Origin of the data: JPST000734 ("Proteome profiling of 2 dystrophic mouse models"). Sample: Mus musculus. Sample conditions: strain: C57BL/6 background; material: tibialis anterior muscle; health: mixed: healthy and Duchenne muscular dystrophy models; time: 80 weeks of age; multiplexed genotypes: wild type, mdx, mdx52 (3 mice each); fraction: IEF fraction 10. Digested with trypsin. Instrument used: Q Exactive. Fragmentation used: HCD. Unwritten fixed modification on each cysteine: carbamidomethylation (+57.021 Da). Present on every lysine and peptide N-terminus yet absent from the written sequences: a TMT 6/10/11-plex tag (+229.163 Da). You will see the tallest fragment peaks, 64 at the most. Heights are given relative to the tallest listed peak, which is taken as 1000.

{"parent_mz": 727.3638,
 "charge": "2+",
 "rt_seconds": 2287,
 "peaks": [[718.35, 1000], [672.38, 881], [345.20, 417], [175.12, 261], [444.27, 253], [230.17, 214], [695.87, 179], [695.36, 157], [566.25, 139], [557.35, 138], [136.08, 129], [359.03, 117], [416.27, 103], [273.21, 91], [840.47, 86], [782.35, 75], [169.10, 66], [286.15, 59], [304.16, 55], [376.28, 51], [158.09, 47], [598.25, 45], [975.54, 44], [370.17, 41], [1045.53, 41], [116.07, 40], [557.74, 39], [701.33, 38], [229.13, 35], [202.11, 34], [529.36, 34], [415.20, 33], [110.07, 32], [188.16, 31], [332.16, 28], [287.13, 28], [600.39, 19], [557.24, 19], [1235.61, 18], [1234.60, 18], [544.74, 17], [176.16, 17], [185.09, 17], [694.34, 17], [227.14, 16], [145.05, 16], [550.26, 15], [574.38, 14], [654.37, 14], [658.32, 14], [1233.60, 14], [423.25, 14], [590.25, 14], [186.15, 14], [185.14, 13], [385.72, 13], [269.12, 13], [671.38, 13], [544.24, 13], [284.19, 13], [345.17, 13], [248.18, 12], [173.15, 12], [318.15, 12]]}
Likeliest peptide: DVLDPAYM[Oxidation]ER
Conf.: 0.99
Other contenders: none in contention
Modifications: oxidation on M8
Theoretical neutral mass: 1452.7122 Da
Precursor mass error: +0.6 ppm
Bonds covered: 7 of 9
Source protein: Nondiscriminating glutamyl-tRNA synthetase EARS2, mitochondrial (Ears2, Q9CXJ1)
Location: 392-401
Taxon: Mus musculus
Precursor neutral mass: 1452.713 Da
Residues whose order the peaks leave open: P5-A6, Y7-M8
Fragment annotation:
immonium Y: 136.08
y1-NH3: 158.09
internal PA: 169.10
y1: 175.12
intact tag: 230.17
y2-H2O: 286.15
y2-NH3: 287.13
y2: 304.16
internal PAY: 332.16
b1: 345.20
a2: 416.27
b2: 444.27
a3: 529.36
y4-CH4SO: 550.26
b3: 557.35
b4-H2O: 654.37
b4: 672.38
parent-CH4SO++: 695.36
parent-CH4SO++ iso1: 695.87
parent-H2O++: 718.35
y6: 782.35
b6: 840.47
y9-CH4SO: 1045.53